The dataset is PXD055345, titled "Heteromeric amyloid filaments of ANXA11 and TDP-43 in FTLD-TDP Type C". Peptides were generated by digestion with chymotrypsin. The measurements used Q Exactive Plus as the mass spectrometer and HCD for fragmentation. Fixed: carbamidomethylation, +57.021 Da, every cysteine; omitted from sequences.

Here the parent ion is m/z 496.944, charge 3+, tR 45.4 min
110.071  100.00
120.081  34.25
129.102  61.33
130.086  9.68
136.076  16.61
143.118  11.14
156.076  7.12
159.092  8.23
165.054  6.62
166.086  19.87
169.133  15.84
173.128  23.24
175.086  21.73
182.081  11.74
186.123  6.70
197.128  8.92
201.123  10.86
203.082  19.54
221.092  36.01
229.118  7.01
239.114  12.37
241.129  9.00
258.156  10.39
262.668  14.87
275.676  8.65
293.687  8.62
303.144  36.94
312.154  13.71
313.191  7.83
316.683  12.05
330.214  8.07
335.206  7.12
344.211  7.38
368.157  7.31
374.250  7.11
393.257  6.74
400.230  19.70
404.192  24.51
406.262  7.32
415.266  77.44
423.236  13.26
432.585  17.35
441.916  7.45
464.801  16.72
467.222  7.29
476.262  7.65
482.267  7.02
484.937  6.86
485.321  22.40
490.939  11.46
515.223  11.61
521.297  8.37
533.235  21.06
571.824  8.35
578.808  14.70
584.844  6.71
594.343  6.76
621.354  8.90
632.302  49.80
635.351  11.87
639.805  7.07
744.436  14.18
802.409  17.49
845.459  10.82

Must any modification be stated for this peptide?
Modifications to report: none.

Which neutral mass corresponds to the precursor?
1487.810 Da, calculated as (m/z − 1.00728) × 3.

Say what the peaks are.
y1 +F 166.086
y2 +H 303.144
y3 +T 404.192
y4 +E 533.235
y5 +V 632.302
y7 +GI 802.409
b2 +TR 258.156
b4 +VK 485.321
b5^2+ +T 293.687
b6^2+ +T 344.211
b7 +G 744.436
y4-18 515.223
b2-17 241.129
b6-18^2+ 335.206
b11-18^2+ 584.844
precursor-18^3+ 490.939
internal ETH 368.157
internal VETH 467.222
imm. H 110.071
imm. F 120.081

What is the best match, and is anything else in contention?
TRVKTTGIVETHF
ID confidence: 99%

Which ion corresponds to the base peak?
m/z 110.071 is due to imm. H, that is, the immonium ion of histidine.

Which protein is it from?
Guanine nucleotide-binding protein G(i) subunit alpha-3 (GNAI3, P08754), residues 177 to 189; it is shared, with other genes numbering 3.

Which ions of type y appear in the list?
y1, y2, y3, y4, y5 and y7.